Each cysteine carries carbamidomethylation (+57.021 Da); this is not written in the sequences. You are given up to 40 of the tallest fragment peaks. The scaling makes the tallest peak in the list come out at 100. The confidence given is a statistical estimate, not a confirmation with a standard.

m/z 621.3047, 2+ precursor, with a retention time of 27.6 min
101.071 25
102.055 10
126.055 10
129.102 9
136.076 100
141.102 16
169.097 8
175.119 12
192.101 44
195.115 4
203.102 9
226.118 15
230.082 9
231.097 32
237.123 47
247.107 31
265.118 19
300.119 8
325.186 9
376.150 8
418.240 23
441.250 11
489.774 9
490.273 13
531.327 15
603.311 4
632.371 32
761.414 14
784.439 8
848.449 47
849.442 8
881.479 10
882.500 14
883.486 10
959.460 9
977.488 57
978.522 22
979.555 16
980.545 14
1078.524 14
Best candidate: YTESQ[+0.9840]TIATAR
Match confidence: 99%
Monoisotopic mass: 1240.5935 Da
Precursor mass error: +1.0 ppm
Explained intensity: 59%
Cleavages seen: 7 of 10
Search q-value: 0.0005
Observed mass: 1240.595 Da
Fragment annotation:
ion	m/z
imm(E)	102.055
imm(Y)	136.076
y1+	175.119
TE-CO internal	203.102
TE internal	231.097
a2+	237.123
b2-H2O+	247.107
b2+	265.118
b3-H2O+	376.150
y4+	418.240
y5+	531.327
y6+	632.371
y7+	761.414
y8+	848.449
y9+	977.488

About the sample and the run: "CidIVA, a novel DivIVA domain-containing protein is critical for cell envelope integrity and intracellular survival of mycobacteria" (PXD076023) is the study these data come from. Conditions of this sample: organism: Mycobacterium smegmatis; material: cell lysate immunoprecipitate; treatment: anti-FLAG pull-down; time: 12 h growth. The peptides result from digestion with trypsin. Instrument and fragmentation method: orbitrap, HCD.